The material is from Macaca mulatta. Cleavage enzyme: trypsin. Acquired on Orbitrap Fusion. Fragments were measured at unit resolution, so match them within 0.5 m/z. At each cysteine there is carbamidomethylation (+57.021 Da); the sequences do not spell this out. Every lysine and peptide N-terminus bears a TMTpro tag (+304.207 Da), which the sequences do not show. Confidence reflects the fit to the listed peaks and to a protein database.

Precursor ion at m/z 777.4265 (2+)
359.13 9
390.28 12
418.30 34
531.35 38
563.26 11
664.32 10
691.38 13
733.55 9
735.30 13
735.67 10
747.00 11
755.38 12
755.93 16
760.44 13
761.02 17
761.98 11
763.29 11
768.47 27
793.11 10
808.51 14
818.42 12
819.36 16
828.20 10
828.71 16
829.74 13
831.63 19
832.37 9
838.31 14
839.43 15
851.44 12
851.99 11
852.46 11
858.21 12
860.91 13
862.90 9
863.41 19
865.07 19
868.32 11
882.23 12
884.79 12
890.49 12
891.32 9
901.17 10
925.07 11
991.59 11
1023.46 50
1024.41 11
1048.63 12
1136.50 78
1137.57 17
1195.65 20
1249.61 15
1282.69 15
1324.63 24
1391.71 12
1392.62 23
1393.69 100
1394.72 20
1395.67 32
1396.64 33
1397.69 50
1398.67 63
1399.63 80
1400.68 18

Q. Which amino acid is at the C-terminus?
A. Arginine, written R.

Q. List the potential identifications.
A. LICQATGFSPR
Match probability: 0.99
Competing matches: none close

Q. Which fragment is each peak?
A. 359.13 (y_3), 563.26 (y_5), 664.32 (y_6), 735.30 (y_7), 863.41 (y_8), 1023.46 (y_9), 1136.50 (y_10), 418.30 (b_1), 531.35 (b_2), 691.38 (b_3), 819.36 (b_4), 890.49 (b_5), 991.59 (b_6), 1048.63 (b_7), 1195.65 (b_8), 1282.69 (b_9), 390.28 (a_1), 768.47 (precursor-H2O^2+), 1024.41 (y_9 iso1), 1137.57 (y_10 iso1)

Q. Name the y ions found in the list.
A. y3, y5, y6, y7, y8, y9 and y10.

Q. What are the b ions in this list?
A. b1, b2, b3, b4, b5, b6, b7, b8 and b9.

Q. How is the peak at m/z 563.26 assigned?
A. m/z: 563.26 | Ion: y_5 | Description: the last 5 residues (GFSPR), charge 1+

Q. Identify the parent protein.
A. Ig-like domain-containing protein (EGK_18625, G7MWV9), residues 279 to 289 (shared; other genes: 6).